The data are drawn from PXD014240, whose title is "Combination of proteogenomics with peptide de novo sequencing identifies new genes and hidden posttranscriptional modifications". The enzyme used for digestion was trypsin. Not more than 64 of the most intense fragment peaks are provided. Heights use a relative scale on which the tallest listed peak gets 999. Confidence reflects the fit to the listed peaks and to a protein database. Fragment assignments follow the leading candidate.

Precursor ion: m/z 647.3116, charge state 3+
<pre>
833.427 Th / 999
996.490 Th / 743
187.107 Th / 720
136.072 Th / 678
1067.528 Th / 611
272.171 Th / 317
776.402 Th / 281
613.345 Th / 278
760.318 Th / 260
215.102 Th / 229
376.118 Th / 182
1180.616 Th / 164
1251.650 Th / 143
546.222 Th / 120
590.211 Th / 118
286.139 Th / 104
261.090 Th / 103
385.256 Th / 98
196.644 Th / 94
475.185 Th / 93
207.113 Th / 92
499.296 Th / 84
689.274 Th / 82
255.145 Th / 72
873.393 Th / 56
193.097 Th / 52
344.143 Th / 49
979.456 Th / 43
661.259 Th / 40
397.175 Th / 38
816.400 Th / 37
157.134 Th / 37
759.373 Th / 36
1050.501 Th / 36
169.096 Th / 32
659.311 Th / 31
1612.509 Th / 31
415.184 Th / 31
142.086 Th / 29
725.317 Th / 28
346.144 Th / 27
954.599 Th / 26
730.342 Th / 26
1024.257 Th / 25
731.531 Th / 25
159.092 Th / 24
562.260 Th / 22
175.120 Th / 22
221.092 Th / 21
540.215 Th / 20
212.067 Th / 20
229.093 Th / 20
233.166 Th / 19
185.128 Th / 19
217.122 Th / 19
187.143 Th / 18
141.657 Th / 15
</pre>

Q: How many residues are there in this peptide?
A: Number of residues: 17.

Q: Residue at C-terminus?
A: R (arginine).

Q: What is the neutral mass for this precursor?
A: With 1.00728 as the proton mass, (m/z − 1.00728) × 3 = 1938.913 Da.

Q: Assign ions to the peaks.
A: y1 +R at 175.120, y2 +P at 272.171, y3 +L at 385.256, y4 +N at 499.296, y5 +N at 613.345, y6 +Y at 776.402, y7 +G at 833.427, y8 +Y at 996.490, y9 +A at 1067.528, y10 +I at 1180.616, y11 +A at 1251.650, b2 +DV at 215.102, b3 +M at 346.144, b4 +E at 475.185, b5 +D at 590.211, b6 +V at 689.274, b7 +A at 760.318, b8 +I at 873.393, y2-NH3 at 255.145, y6-NH3 at 759.373, y7-NH3 at 816.400, y8-NH3 at 979.456, y9-NH3 at 1050.501, a2 at 187.107, int AI-CO at 157.134, int AI at 185.128, int YG-CO at 193.097, int YG at 221.092, int NN at 229.093, int ME at 261.090, int DVA at 286.139, int EDV at 344.143, int MED at 376.118, int EDVA at 415.184

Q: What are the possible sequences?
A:
1) DVMEDVAIAYGYNNLPR, firm

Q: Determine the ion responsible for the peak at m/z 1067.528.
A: m/z: 1067.528 | Ion: y9 | Description: the last 9 residues (AYGYNNLPR), charge 1+

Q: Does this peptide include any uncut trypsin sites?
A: Count: 0.